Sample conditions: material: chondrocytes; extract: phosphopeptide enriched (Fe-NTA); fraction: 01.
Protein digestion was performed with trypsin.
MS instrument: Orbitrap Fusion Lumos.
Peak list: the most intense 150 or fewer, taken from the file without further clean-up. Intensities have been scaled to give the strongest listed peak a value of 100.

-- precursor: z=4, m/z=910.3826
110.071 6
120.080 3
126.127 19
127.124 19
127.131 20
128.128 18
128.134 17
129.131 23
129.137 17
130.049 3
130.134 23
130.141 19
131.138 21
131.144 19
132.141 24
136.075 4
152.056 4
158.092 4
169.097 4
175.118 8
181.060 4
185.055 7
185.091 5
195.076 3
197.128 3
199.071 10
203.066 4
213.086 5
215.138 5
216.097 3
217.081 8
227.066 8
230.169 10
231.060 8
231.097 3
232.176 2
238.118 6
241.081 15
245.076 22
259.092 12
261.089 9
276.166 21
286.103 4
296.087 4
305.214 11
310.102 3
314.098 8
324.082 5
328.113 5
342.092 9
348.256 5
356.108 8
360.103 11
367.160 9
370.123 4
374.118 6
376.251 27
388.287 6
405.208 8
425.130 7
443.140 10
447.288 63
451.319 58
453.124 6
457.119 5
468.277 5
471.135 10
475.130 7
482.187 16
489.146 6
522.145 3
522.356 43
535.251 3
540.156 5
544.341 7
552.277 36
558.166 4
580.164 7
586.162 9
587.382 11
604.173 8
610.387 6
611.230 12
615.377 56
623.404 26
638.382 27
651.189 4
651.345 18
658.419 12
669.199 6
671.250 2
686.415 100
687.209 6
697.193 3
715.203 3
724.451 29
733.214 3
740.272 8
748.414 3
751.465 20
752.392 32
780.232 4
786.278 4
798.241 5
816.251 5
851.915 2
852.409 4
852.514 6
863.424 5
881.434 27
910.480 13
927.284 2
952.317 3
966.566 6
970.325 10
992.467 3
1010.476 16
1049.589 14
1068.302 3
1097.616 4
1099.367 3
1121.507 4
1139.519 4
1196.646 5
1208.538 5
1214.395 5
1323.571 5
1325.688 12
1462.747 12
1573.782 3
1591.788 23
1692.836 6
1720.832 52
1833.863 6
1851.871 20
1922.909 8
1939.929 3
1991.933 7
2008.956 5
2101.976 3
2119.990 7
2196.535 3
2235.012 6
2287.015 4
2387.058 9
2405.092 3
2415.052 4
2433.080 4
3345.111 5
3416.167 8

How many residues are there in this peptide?
Residue count: 27.

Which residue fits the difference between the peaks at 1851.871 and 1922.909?
The distance between the peaks is 71.038, which fits the residue mass of alanine (A), 71.037.

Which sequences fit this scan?
[+304.2071]-YGLLTNTEEHEEMAS[+79.9663]QDS[+79.9663]EEETVFETR (very high, 99%)

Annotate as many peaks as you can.
1720.832 -> b12+, 552.277 -> y4+, 752.392 -> y6+, 881.434 -> y7+, 638.382 -> b3+, 132.141 -> reporter ion, 130.134 -> reporter ion, 129.131 -> reporter ion, 1591.788 -> b11+, 131.138 -> reporter ion, 276.166 -> y2+, 1851.871 -> b13+, 751.465 -> b4+, 127.131 -> reporter ion, 130.141 -> reporter ion, 127.124 -> reporter ion, 131.144 -> reporter ion, 126.127 -> reporter ion, 128.128 -> reporter ion, 651.345 -> y5+, 128.134 -> reporter ion, 129.137 -> reporter ion, 1010.476 -> y8+, 1049.589 -> b7-H2O+, 1325.688 -> b9+, 1462.747 -> b10+, 305.214 -> whole tag, 1922.909 -> b14+, 175.118 -> y1+, 405.208 -> y3+, 2119.990 -> b16-H3PO4+, 1991.933 -> b15-H3PO4+, 2235.012 -> b17-H3PO4+, 1833.863 -> b13-H2O+, 852.514 -> b5+, 610.387 -> a3+, 1692.836 -> a12+, 110.071 -> imm H, 1196.646 -> b8+, 468.277 -> b1+, 863.424 -> y7-H2O+, 1323.571 -> y11-H3PO4+, 1208.538 -> y10-H3PO4+, 136.075 -> imm Y, 1139.519 -> y9+, 852.409 -> b12-NH3++, 158.092 -> y1-NH3+, 1121.507 -> y9-H2O+, 992.467 -> y8-H2O+, 120.080 -> imm F, 1573.782 -> b11-H2O+, 535.251 -> y4-NH3+, 851.915 -> b12-H2O++

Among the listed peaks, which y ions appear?
y1, y2, y3, y4, y5, y6, y7, y8 and y9.